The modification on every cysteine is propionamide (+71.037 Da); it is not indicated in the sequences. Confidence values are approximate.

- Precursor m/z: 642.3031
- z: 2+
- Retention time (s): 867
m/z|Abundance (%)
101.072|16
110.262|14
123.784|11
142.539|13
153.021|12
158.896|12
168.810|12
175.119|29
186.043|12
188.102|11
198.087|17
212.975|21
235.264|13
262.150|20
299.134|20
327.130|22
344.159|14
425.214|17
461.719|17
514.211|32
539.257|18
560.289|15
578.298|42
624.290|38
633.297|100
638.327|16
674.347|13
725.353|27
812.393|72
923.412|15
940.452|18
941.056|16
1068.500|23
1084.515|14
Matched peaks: {"y1 +R": 175.12, "y2 +S": 262.15, "y3 +Y": 425.21, "y4 +N": 539.26, "y5 +V": 638.33, "y6 +S": 725.35, "y7 +S": 812.39, "y8 +Q": 940.45, "y10 +GA": 1068.50, "b4": 344.16, "y8-NH3": 923.41, "y8-H2O++": 461.72, "b2-H2O": 198.09, "b4-NH3": 327.13, "a1": 101.07, "a2": 188.10, "prec-H2O++": 633.30}
Best candidate: QSGAQSSVNYSR
Confidence: firm, 99%
Modifications: none
Chemical formula: C51H82N18O21
Observed mass: 1282.592 Da
Peptide ends: one end was not made by the enzyme

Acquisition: Origin (species): Bos taurus. Recorded for this sample: strain: German Holstein; material: kidney cortex and medulla; medium: total mixed ration, 15% crude protein. The peptides result from digestion with trypsin. Instrument = Q Exactive HF.